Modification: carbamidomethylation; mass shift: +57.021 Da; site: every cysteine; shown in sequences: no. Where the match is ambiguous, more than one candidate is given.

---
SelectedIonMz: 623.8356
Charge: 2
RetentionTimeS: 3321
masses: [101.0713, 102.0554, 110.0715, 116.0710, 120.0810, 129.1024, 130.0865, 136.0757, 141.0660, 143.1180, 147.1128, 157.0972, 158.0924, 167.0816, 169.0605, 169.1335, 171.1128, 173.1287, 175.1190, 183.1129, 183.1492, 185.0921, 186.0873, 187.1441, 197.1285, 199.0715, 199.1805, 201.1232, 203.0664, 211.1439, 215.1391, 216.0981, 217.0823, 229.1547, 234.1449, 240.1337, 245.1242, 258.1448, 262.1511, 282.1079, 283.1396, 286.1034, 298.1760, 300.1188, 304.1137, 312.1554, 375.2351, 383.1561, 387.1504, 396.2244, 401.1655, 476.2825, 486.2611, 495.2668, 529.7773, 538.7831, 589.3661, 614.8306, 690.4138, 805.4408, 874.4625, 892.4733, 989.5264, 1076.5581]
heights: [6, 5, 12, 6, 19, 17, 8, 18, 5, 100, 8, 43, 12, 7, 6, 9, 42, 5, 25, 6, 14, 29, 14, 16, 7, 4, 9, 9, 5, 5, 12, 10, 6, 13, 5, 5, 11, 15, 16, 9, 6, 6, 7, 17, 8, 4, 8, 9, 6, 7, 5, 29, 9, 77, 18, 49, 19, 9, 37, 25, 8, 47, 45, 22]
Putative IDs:
- GISPSDTLTISR (confidence 99%)
Molecular formula: C52H91N15O20 | Calculated mass: 1245.6565 Da | Precursor mass error: +0.1 ppm | Backbone bonds with an ion: 10 of 11 | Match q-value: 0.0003 | From protein: Bm2488 (Bm2488, A0A5S6PHK3) | Position in protein: 319-330 | Taxon: Brugia malayi | Stretches of unproven order: G1-I2
Peak identities: 143.1180 = a2+, 157.0972 = int(SP-CO), 158.0924 = y1-NH3+, 167.0816 = int(SP-H2O), 171.1128 = b2+, 173.1287 = int(IS-CO), 175.1190 = y1+, 183.1129 = int(IS-H2O), 185.0921 = int(SP), 187.1441 = int(TL-CO), 197.1285 = int(TL-H2O), 199.0715 = int(DT-H2O), 201.1232 = int(IS), 203.0664 = int(SD), 215.1391 = int(TL), 217.0823 = int(DT), 240.1337 = b3-H2O+, 245.1242 = y2-NH3+, 258.1448 = b3+, 262.1511 = y2+, 282.1079 = int(PSD-H2O), 286.1034 = int(SDT-H2O), 298.1760 = int(ISP), 300.1188 = int(PSD), 304.1137 = int(SDT), 375.2351 = y3+, 387.1504 = int(SPSD), 401.1655 = int(PSDT), 476.2825 = y4+, 486.2611 = y9-H2O++, 495.2668 = y9++, 529.7773 = y10-H2O++, 538.7831 = y10++, 589.3661 = y5+, 614.8306 = parent-H2O++, 690.4138 = y6+, 805.4408 = y7+, 874.4625 = y8-H2O+, 892.4733 = y8+, 989.5264 = y9+, 1076.5581 = y10+

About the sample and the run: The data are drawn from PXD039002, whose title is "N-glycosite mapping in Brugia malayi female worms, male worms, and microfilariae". Organism of origin: Brugia malayi. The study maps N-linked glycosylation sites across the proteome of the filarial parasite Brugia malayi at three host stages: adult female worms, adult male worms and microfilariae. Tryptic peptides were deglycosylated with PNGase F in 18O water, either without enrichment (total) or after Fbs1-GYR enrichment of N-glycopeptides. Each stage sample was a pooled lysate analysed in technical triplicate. Experimental condition: material: microfilariae; time: microfilariae; treatment: PNGase F deglycosylation in 18O water; extract: total tryptic peptides (no enrichment). The proteins had been digested by trypsin. MS2 spectra: HCD, acquired on Q Exactive.